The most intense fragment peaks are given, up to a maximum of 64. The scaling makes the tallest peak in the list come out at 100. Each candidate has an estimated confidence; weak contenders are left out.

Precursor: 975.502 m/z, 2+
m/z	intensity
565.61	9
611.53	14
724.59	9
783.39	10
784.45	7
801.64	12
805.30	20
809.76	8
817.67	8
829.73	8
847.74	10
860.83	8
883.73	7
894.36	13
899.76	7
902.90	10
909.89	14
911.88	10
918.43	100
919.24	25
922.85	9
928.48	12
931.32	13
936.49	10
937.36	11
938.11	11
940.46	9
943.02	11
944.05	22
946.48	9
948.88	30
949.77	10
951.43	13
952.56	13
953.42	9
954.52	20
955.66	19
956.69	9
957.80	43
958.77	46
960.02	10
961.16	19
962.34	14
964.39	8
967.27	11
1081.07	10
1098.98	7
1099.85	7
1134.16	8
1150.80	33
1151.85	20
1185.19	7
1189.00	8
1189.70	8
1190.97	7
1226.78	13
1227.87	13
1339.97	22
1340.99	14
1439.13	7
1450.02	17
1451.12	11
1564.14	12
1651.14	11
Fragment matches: 883.73 [y8] | 1226.78 [y11 +QNT] | 1339.97 [y12 +I] | 1439.13 [y13 +V] | 805.30 [y15^2 +GL] | 918.43 [y17^2 +PE] | 611.53 [b6] | 724.59 [b7 +I] | 817.67 [b15^2] | 860.83 [y16-H2O^2] | 1150.80 [b11-H2O] | 1151.85 [b11-H2O 13C] | 1340.99 [y12 13C]
Possible sequences:
1. DPEGLVIQNTTHEQAVAK (99%)
Modifications: none; Calculated monoisotopic mass: 1948.9854 Da; Bonds covered: 7 of 17; Protein match: Peptidyl-prolyl cis-trans isomerase (SELMODRAFT_105619, D8RQS5); Position in protein: 31-48; Species: Selaginella moellendorffii; Order not fixed by the main ion series: P2-E3, G4-L5, Q8-T10, T11-A15, V16-K18

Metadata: Taxon: Selaginella moellendorffii. Conditions of this sample: run type: fraction series; material: green tissue; extract: native protein extract, size exclusion chromatography; fraction: SEC fraction 23. The protein sample was treated with trypsin for digestion. Measurements were performed with Orbitrap Fusion Lumos as the instrument. Fragments were measured at unit resolution, so match them within 0.5 m/z.